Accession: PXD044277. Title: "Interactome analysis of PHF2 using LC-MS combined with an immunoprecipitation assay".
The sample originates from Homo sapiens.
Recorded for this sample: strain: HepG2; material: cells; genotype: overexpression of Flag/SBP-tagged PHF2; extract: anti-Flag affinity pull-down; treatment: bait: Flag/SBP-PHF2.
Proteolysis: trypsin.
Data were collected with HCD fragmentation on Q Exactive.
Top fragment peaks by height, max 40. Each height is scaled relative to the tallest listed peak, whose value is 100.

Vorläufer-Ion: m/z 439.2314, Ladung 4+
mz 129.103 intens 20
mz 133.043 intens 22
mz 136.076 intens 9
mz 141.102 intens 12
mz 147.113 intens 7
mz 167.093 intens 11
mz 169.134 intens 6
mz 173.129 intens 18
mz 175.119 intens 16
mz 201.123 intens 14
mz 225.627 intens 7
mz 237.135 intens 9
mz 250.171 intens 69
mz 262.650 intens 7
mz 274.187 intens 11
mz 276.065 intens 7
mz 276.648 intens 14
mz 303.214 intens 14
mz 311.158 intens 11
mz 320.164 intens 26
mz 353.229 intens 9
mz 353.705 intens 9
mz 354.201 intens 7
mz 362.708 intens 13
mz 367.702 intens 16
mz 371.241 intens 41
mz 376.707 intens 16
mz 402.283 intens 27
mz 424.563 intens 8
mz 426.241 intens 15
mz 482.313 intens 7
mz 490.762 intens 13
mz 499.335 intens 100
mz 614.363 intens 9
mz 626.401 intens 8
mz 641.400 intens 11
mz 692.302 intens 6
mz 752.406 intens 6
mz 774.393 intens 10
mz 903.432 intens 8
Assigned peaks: 499.34 y_4, 250.17 y_4²⁺, 402.28 y_3, 320.16 b_6²⁺, 133.04 imm. C(cam), 129.10 y_1-H2O, 173.13 internal-SI-CO, 376.71 b_7²⁺, 367.70 b_7-H2O²⁺, 426.24 b_8²⁺, 201.12 internal-SI, 303.21 y_2, 276.65 b_5²⁺, 490.76 b_9²⁺, 311.16 b_6-H2O²⁺, 774.39 y_6, 353.23 internal-PVR, 614.36 y_5, 903.43 y_7, 276.07 internal-C(+57.02)D, 482.31 y_4-NH3, 147.11 y_1, 752.41 b_7
Top hit: KASAH(+57.02)SIVEC(+57.02)DPVRK
Conf.: possible
Close rivals: (+57.02)-KASAHSIVEC(+57.02)DPVRK, unlikely